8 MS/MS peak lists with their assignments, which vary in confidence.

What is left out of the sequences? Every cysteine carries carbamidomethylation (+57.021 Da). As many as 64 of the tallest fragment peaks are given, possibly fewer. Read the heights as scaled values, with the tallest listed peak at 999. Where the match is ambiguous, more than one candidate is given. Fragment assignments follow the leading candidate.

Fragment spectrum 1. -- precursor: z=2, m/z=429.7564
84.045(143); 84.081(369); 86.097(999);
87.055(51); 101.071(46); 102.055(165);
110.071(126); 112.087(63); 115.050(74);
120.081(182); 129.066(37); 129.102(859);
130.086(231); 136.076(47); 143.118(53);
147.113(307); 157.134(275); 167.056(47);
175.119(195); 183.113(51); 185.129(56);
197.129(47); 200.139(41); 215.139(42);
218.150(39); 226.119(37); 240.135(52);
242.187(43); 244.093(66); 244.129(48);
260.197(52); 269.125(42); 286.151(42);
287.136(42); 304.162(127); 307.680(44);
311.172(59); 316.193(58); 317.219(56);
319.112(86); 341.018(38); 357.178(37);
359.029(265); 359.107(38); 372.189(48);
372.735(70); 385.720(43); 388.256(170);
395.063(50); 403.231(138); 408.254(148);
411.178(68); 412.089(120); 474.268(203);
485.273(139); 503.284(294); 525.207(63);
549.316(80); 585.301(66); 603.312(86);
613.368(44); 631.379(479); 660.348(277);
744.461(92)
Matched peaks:
- 147.113: y1+ +K
- 260.197: y2+ +L
- 317.219: y3+ +G
- 388.256: y4+ +A
- 503.284: y5+ +D
- 631.379: y6+ +K
- 316.193: y6++
- 744.461: y7+ +I
- 372.735: y7++
- 129.102: y1-H2O+
- 130.086: y1-NH3+
- 242.187: y2-H2O+
- 485.273: y5-H2O+
- 613.368: y6-H2O+
- 307.680: y6-NH3++
- 244.093: int(DAG)
- 357.178: int(DAGL)
- 372.189: int(KDAG)
- 84.081: imm K-NH3
- 86.097: imm L/I
Best candidate: [+42.0106]-AIKDAGLK at M+1
Estimated confidence: 90%

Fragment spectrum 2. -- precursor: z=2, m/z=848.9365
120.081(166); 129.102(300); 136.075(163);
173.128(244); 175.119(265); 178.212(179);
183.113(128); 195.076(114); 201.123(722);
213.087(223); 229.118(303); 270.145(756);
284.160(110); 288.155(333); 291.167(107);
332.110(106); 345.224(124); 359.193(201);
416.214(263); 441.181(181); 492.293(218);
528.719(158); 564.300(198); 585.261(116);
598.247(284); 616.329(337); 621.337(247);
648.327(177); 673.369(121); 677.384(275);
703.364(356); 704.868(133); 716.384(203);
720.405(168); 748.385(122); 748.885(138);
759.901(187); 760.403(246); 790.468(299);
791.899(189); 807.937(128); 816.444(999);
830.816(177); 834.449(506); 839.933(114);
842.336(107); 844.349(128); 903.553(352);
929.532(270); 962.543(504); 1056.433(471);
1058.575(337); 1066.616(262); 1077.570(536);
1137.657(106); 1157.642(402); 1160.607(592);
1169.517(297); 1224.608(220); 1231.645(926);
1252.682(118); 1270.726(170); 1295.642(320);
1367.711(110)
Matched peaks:
- 175.119: y1+ +R
- 345.224: y3+ +AV
- 492.293: y4+ +F
- 621.337: y5+ +E
- 720.405: y6+ +V
- 834.449: y7+ +N
- 962.543: y8+ +K
- 1077.570: y9+ +D
- 1224.608: y10+ +M[+15.9949]
- 1295.642: y11+ +A
- 648.327: y11++
- 704.868: y12++ +I
- 748.385: y13++ +S
- 791.899: y14++ +S
- 201.123: b2+ +IS
- 288.155: b3+ +S
- 816.444: y7-H2O+
- 1160.607: y10-CH4SO+
- 1231.645: y11-CH4SO+
- 616.329: y11-CH4SO++
- 716.384: y13-CH4SO++
- 759.901: y14-CH4SO++
- 183.113: b2-H2O+
- 270.145: b3-H2O+
- 173.128: a2+
- 839.933: p-NH3++
- 229.118: int(VE)
- 359.193: int(SSIA)
- 120.081: imm F
- 748.885: y13++ isotope
- 760.403: y14-CH4SO++ isotope
Best candidate: ISSIAM[+15.9949]DKNVEFAVR at M+1
Estimated confidence: 90%

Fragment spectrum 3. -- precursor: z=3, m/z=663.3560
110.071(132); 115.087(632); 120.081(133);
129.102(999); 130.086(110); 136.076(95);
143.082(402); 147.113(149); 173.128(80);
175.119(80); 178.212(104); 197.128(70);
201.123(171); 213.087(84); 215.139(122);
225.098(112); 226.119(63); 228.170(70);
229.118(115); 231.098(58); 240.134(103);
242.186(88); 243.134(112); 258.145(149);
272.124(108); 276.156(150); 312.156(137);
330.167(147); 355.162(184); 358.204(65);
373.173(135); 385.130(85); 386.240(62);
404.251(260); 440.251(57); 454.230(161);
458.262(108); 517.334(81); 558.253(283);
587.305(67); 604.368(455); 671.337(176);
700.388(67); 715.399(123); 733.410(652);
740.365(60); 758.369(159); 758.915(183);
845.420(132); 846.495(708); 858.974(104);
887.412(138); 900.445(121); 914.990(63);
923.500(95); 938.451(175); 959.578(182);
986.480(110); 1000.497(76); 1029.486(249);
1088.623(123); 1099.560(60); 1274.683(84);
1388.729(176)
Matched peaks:
- 147.113: y1+ +K
- 276.156: y2+ +E
- 404.251: y3+ +K
- 517.334: y4+ +L
- 604.368: y5+ +S
- 733.410: y6+ +E
- 846.495: y7+ +L
- 959.578: y8+ +I
- 1088.623: y9+ +E
- 1274.683: y11+ +GE
- 1388.729: y12+ +N
- 758.915: y13++ +K
- 858.974: y15++ +TV
- 923.500: y16++ +E
- 129.102: y1-H2O+
- 130.086: y1-NH3+
- 258.145: y2-H2O+
- 386.240: y3-H2O+
- 715.399: y6-H2O+
- 358.204: y6-H2O++
- 914.990: y16-NH3++
- 243.134: a2+
- 312.156: int(ETV-H2O)
- 330.167: int(ETV)
- 458.262: int(ETVK)
Best candidate: [+42.0106]-VETVKNGEEILESLKEK at M+1
Estimated confidence: 85%
Close rivals: [+42.0106]-VETVKN[+0.9840]GEEILESLKEK 5%

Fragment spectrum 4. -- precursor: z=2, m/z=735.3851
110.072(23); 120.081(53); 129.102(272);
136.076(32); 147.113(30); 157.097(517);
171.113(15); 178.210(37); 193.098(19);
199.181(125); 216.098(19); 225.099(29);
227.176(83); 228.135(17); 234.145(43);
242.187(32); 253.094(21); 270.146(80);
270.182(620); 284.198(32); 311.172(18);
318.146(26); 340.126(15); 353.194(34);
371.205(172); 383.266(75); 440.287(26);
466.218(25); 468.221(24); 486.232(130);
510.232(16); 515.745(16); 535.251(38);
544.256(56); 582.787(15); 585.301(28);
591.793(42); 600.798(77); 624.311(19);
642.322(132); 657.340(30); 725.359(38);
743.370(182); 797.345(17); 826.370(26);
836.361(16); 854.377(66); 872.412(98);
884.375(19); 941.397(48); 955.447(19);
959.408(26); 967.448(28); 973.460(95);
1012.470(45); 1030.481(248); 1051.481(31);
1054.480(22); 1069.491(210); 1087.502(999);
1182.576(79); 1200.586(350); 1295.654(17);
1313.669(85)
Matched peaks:
- 147.113: y1+ +K
- 234.145: y2+ +S
- 371.205: y3+ +H
- 486.232: y4+ +D
- 585.301: y5+ +V
- 642.322: y6+ +G
- 743.370: y7+ +T
- 872.412: y8+ +E
- 973.460: y9+ +T
- 1030.481: y10+ +G
- 515.745: y10++
- 1087.502: y11+ +G
- 544.256: y11++
- 1200.586: y12+ +L
- 600.798: y12++
- 1313.669: y13+ +L
- 657.340: y13++
- 129.102: y1-H2O+
- 353.194: y3-H2O+
- 468.221: y4-H2O+
- 624.311: y6-H2O+
- 725.359: y7-H2O+
- 955.447: y9-H2O+
- 1012.470: y10-H2O+
- 1069.491: y11-H2O+
- 535.251: y11-H2O++
- 1182.576: y12-H2O+
- 591.793: y12-H2O++
- 1295.654: y13-H2O+
- 157.097: int(GV)
- 171.113: int(LG)
- 199.181: int(LL-CO)
- 216.098: int(GGT)
- 225.099: int(HS)
- 227.176: int(LL)
- 228.135: int(LGG)
- 253.094: int(DH)
- 284.198: int(LLG)
- 340.126: int(DHS)
- 110.072: imm H
Best candidate: [+42.0106]-ILLGGTETGVDHSK at M+1
Estimated confidence: 99%

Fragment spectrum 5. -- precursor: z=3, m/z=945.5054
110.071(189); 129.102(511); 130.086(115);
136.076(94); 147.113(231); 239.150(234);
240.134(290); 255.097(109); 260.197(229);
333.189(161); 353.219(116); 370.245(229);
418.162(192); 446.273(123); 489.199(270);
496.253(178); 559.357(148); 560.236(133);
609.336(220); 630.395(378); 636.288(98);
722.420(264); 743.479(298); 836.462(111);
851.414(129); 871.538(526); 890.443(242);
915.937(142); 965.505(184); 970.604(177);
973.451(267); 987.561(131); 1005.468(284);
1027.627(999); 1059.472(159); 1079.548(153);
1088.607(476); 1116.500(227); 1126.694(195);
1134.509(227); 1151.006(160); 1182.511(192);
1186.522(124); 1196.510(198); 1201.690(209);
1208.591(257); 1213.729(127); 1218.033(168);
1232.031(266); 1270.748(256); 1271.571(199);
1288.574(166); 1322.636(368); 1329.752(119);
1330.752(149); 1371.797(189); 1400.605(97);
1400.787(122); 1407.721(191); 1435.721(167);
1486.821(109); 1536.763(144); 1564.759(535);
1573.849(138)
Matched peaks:
- 333.189: y3+ +TGR
- 446.273: y4+ +I
- 559.357: y5+ +L
- 630.395: y6+ +A
- 743.479: y7+ +I
- 871.538: y8+ +Q
- 970.604: y9+ +V
- 1027.627: y10+ +G
- 1126.694: y11+ +V
- 1213.729: y12+ +S
- 1270.748: y13+ +G
- 1371.797: y14+ +T
- 1486.821: y15+ +D
- 1573.849: y16+ +S
- 370.245: b3+ +QKI
- 239.150: b2-H2O+
- 240.134: b2-NH3+
- 353.219: b3-NH3+
Best candidate: QKIVSEFGKNESDTGSVGVQIALITGR at M+1
Estimated confidence: 70%
Close rivals: QKIVSEFGKN[+0.9840]ESDTGSVGVQIALITGR 20%

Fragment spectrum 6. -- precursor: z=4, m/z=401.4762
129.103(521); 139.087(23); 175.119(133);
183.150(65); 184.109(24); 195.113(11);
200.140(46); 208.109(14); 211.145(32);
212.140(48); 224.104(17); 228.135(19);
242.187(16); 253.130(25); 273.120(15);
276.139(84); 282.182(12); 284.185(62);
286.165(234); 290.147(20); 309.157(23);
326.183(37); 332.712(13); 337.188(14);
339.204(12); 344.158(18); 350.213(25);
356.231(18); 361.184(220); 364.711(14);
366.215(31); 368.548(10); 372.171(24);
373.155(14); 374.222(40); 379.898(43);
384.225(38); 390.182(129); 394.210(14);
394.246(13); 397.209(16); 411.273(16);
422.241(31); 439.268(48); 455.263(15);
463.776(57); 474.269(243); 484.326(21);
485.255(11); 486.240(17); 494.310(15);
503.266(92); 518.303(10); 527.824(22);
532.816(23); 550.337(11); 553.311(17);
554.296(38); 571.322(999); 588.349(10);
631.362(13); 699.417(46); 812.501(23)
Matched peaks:
- 175.119: y1+ +R
- 474.269: y4+ +GLE
- 571.322: y5+ +P
- 286.165: y5++
- 699.417: y6+ +K
- 350.213: y6++
- 812.501: y7+ +I
- 553.311: y5-H2O+
- 554.296: y5-NH3+
- 208.109: b3-H2O++
- 242.187: int(IK)
- 397.209: int(PGLE)
Best candidate: [+42.0106]-RYADEIIKPGLER at M+1
Estimated confidence: 90%

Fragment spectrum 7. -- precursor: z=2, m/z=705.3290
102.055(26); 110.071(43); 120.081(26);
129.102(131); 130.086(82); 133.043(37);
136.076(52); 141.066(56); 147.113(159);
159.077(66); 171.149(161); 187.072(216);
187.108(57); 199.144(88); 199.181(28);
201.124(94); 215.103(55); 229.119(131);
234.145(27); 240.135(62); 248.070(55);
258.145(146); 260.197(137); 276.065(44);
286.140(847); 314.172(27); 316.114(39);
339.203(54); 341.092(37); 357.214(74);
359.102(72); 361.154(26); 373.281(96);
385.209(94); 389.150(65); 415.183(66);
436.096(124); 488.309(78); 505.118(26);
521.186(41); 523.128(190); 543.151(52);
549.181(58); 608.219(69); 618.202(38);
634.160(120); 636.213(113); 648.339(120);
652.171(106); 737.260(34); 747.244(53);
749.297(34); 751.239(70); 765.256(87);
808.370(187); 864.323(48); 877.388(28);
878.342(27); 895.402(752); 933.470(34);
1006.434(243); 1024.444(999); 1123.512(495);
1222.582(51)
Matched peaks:
- 147.113: y1+ +K
- 260.197: y2+ +L
- 373.281: y3+ +I
- 488.309: y4+ +D
- 648.339: y5+ +C
- 808.370: y6+ +C
- 895.402: y7+ +S
- 1024.444: y8+ +E
- 1123.512: y9+ +V
- 1222.582: y10+ +V
- 187.072: b2+ +AD
- 286.140: b3+ +V
- 385.209: b4+ +V
- 129.102: y1-H2O+
- 130.086: y1-NH3+
- 877.388: y7-H2O+
- 1006.434: y8-H2O+
- 159.077: a2+
- 258.145: a3+
- 357.214: a4+
- 171.149: int(VV-CO)
- 187.108: int(DV-CO)
- 199.144: int(VV)
- 201.124: int(VE-CO)
- 215.103: int(DV)
- 229.119: int(VE)
- 248.070: int(SC)
- 276.065: int(CD)
- 314.172: int(DVV)
- 389.150: int(CDI)
- 436.096: int(CCD)
- 523.128: int(SCCD)
- 549.181: int(CCDI)
- 102.055: imm E
- 133.043: imm C(cam)
Best candidate: ADVVESCCDILK at M+1
Estimated confidence: 99%

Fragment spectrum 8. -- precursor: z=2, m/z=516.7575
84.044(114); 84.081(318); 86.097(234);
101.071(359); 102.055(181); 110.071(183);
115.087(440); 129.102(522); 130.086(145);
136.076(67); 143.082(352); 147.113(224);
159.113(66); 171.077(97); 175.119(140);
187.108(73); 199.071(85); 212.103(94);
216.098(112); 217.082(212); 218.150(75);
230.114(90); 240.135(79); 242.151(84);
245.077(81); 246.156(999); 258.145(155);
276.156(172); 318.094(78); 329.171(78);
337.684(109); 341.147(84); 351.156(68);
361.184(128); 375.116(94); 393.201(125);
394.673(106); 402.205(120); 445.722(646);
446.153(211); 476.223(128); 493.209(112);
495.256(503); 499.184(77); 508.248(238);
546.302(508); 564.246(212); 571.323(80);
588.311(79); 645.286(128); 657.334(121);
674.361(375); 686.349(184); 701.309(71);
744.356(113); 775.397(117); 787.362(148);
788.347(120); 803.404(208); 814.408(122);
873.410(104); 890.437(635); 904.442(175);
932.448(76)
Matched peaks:
- 175.119: y1+ +R
- 246.156: y2+ +A
- 361.184: y3+ +D
- 546.302: y5+ +GK
- 674.361: y6+ +Q
- 337.684: y6++
- 803.404: y7+ +E
- 402.205: y7++
- 890.437: y8+ +S
- 445.722: y8++
- 657.334: y6-NH3+
- 329.171: y6-NH3++
- 393.201: y7-H2O++
- 873.410: y8-NH3+
- 84.044: imm E-H2O
- 84.081: imm K-NH3
- 101.071: imm Q
- 102.055: imm E
Best candidate: [+42.0106]-VSEQGKDAR at M+1
Estimated confidence: 90%

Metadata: Species of origin: Borreliella burgdorferi. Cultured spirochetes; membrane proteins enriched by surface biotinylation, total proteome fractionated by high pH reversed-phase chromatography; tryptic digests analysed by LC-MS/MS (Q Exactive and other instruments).